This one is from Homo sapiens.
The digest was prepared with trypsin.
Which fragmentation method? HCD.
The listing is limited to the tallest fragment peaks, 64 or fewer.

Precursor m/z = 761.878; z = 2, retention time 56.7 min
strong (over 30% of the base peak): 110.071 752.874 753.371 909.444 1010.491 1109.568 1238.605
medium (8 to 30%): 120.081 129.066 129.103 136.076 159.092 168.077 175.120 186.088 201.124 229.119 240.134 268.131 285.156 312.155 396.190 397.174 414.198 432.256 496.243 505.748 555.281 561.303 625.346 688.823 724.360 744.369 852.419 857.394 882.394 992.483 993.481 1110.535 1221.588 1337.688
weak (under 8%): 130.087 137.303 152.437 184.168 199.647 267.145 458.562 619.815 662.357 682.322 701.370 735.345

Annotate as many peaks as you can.
432.256: y3 +REK
561.303: y4 +E
724.360: y5 +Y
852.419: y6 +Q
909.444: y7 +G
1010.491: y8 +T
505.748: y8²⁺
1109.568: y9 +V
555.281: y9²⁺
1238.605: y10 +E
619.815: y10²⁺
1337.688: y11 +V
186.088: b2 +QG
285.156: b3 +V
414.198: b4 +E
688.823: b12²⁺
129.103: y1-H2O
130.087: y1-NH3
992.483: y8-H2O
993.481: y8-NH3
1221.588: y10-NH3
168.077: b2-H2O
267.145: b3-H2O
268.131: b3-NH3
396.190: b4-H2O
397.174: b4-NH3
496.243: b5-NH3
752.874: precursor-H2O²⁺
753.371: precursor-NH3²⁺
201.124: int VT
229.119: int VE
136.076: imm(Y)

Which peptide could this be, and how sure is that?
{"QGVEVTGQYEREK": "99%"}

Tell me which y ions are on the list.
y3, y4, y5, y6, y7, y8, y9, y10 and y11.

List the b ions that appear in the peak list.
b2, b3, b4 and b12.

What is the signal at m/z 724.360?
The ion y5 accounts for m/z 724.360: the last 5 residues (YEREK), charge 1+.

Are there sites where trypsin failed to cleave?
1 found, after R11.